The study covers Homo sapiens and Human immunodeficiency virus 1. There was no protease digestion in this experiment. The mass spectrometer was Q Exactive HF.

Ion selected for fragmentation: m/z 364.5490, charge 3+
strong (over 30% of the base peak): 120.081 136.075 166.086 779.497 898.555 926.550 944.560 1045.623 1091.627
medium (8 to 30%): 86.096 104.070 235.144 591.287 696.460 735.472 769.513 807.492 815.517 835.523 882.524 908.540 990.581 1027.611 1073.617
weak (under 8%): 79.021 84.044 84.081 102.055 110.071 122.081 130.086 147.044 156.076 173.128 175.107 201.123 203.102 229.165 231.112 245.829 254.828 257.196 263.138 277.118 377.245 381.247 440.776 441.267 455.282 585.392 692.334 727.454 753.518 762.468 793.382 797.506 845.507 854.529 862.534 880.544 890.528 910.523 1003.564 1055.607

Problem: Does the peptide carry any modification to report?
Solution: Negative.

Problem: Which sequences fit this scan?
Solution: AARRIKTEF (prob. 99%)

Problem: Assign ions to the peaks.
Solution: immonium E-H2O at 84.044; immonium K-NH3 at 84.081; immonium L/I at 86.096; immonium E at 102.055; immonium F at 120.081; y(1) at 166.086; y(2)-H2O at 277.118; b(4) at 455.282; b(6) at 696.460; a(7) at 769.513; b(7)-H2O at 779.497; b(7) at 797.506; a(8) at 898.555; b(8)-H2O at 908.540; b(8) at 926.550; y(8)-NH3 at 1003.564; p at 1091.627

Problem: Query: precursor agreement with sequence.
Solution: A theoretical m/z of 364.5489 puts the error at +0.4 ppm.

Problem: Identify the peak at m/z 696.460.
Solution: m/z 696.460 corresponds to b(6), i.e. the first 6 residues (AARRIK), charge 1+.

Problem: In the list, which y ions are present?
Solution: y1.

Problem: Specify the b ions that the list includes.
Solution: b4, b6, b7 and b8.